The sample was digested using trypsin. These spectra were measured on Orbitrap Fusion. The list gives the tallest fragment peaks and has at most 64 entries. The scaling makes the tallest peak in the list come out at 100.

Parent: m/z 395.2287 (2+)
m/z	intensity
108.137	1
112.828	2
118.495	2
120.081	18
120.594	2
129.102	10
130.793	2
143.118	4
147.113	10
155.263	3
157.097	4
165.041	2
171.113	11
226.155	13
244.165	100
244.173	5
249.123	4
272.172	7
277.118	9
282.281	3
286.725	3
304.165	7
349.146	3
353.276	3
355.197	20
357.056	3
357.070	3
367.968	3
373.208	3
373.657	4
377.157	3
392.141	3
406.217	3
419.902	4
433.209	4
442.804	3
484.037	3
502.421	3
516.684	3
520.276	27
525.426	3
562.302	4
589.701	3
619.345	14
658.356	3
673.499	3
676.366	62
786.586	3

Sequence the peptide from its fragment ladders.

Precursor m/z = 395.2287, charge = 2+, neutral mass = 788.443 Da.

From the C-terminus, the y series, with water plus one proton (19.018) as its origin:
y1 147.113: +128.095 = K
y2 244.165: +97.052 = P
y3 373.208: +129.043 = E
y4 520.276: +147.068 = F
y5 619.345: +99.069 = V
y6 676.366: +57.021 = G
MH+ exceeds the last y ion by 113.08, corresponding to L/I

The peptide that matches is LGVFEPK, with a calculated mass of 788.443 Da. The mass differences alone cannot distinguish L from I.

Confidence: firm, 99%
Marked peaks: y2 244.17, y6 676.37, y4 520.28, y3-H2O 355.20, immonium F 120.08, y5 619.35, y2-H2O 226.16, b2 171.11, y1 147.11, y1-H2O 129.10, FE internal 277.12, GVF internal 304.17, a2 143.12, GVFE internal 433.21, GV internal 157.10, FE-CO internal 249.12, y6-H2O 658.36, y3 373.21